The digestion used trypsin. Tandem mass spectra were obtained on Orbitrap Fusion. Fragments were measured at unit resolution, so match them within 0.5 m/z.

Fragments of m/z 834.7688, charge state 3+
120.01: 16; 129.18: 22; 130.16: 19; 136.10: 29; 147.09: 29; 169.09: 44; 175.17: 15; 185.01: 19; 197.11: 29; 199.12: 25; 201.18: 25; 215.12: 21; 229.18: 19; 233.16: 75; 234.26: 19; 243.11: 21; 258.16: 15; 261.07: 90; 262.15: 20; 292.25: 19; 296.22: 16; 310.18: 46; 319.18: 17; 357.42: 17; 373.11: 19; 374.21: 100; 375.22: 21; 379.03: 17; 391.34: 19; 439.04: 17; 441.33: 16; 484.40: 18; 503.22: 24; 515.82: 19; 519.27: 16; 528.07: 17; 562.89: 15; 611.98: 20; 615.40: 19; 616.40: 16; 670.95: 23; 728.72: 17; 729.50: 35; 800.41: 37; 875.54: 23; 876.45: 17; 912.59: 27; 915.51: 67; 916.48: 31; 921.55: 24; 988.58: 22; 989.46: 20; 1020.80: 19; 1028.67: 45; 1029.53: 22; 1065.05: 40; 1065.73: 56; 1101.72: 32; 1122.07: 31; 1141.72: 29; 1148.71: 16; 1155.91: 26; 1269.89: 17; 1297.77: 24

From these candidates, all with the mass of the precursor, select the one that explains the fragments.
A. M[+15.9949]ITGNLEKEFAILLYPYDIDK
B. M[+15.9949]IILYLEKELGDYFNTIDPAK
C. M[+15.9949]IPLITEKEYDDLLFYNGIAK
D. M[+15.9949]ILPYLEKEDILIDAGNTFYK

Answer: D, M[+15.9949]ILPYLEKEDILIDAGNTFYK.

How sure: very high
Assignments:
m/z 120.01: imm. F
m/z 129.18: y1-H2O
m/z 136.10: imm. Y
m/z 147.09: y1
m/z 229.18: y3++
m/z 233.16: a2
m/z 243.11: b2-H2O
m/z 261.07: b2
m/z 292.25: y2-H2O
m/z 310.18: y2
m/z 374.21: b3
m/z 375.22: b3 M+1
m/z 729.50: y6
m/z 800.41: y7
m/z 915.51: y8
m/z 916.48: y8 M+1
m/z 1028.67: y9
m/z 1029.53: y9 M+1
m/z 1065.05: y18++
m/z 1122.07: y19++
m/z 1141.72: y10